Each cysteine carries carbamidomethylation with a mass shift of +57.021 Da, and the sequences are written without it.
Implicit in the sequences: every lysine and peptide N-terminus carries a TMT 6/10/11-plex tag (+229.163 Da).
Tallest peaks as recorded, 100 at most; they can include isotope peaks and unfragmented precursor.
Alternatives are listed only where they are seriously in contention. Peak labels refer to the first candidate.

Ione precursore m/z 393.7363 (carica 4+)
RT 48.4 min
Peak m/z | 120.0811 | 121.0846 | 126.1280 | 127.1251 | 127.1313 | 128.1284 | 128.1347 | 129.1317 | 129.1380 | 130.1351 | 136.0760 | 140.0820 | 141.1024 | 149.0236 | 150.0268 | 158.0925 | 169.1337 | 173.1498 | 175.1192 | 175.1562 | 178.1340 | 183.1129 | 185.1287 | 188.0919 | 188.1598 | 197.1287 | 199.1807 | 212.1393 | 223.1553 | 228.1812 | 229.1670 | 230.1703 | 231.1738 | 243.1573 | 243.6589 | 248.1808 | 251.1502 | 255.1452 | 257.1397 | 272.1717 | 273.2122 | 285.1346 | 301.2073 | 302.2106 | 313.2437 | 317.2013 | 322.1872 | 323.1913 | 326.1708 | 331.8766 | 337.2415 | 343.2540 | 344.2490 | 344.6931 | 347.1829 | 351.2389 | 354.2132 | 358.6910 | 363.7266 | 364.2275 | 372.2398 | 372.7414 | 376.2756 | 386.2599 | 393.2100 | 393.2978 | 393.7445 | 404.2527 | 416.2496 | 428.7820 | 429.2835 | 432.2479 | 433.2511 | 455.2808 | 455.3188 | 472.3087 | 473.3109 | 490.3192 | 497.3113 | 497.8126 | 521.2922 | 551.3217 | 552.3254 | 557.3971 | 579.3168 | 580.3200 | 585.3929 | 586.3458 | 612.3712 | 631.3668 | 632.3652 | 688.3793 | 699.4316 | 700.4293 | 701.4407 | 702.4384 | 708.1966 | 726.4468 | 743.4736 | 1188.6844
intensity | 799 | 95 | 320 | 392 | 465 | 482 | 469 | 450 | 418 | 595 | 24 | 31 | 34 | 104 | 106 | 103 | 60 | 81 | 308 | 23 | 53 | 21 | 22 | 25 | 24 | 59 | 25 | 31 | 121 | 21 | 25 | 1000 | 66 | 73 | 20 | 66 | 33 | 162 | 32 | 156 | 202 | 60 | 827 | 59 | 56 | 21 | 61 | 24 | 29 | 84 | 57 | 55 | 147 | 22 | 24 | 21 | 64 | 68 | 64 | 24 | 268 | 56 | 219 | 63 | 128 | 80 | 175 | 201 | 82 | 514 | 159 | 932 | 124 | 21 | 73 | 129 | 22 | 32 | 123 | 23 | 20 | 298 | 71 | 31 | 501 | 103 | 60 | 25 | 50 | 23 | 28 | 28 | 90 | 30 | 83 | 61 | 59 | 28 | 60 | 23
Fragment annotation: 175.1192 -> y1 +R | 272.1717 -> y2 +P | 743.4736 -> y4 +NK | 372.2398 -> y4 2+ | 428.7820 -> y5 2+ +I | 497.3113 -> y6 2+ +H | 331.8766 -> y6 3+ | 301.2073 -> b1 +A | 432.2479 -> b2 +M | 579.3168 -> b3 +F | 358.6910 -> b4 2+ +H | 158.0925 -> y1-NH3 | 255.1452 -> y2-NH3 | 726.4468 -> y4-NH3 | 363.7266 -> y4-NH3 2+ | 273.2122 -> a1 | 404.2527 -> a2 | 551.3217 -> a3 | 223.1553 -> HI-CO internal | 251.1502 -> HI internal | 257.1397 -> FH-CO internal | 285.1346 -> FH internal | 455.3188 -> KP internal | 472.3087 -> NK internal | 585.3929 -> INK internal | 120.0811 -> immonium F | 230.1703 -> tag ion | 126.1280 -> reporter | 127.1251 -> reporter | 127.1313 -> reporter | 128.1284 -> reporter | 128.1347 -> reporter | 129.1317 -> reporter | 129.1380 -> reporter | 130.1351 -> reporter | 121.0846 -> immonium F M+1 | 231.1738 -> tag ion M+1 | 302.2106 -> b1 M+1 | 364.2275 -> y4-NH3 2+ M+1 | 372.7414 -> y4 2+ M+1 | 429.2835 -> y5 2+ M+1 | 433.2511 -> b2 M+1 | 473.3109 -> NK internal M+1 | 497.8126 -> y6 2+ M+1 | 552.3254 -> a3 M+1 | 580.3200 -> b3 M+1
ID: AMFHINKPR [0.99]
PTMs: only the fixed ones
Elemental formula: C66[13C]8H120N18[15N]2O15S
Backbone bonds with an ion: 7 of 8

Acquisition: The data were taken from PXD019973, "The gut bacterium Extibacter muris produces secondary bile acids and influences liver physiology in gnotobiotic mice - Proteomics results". Taxon: Mus musculus. Sample details: material: liver. Peptides were produced with trypsin as the protease. Data were collected on Q Exactive HF.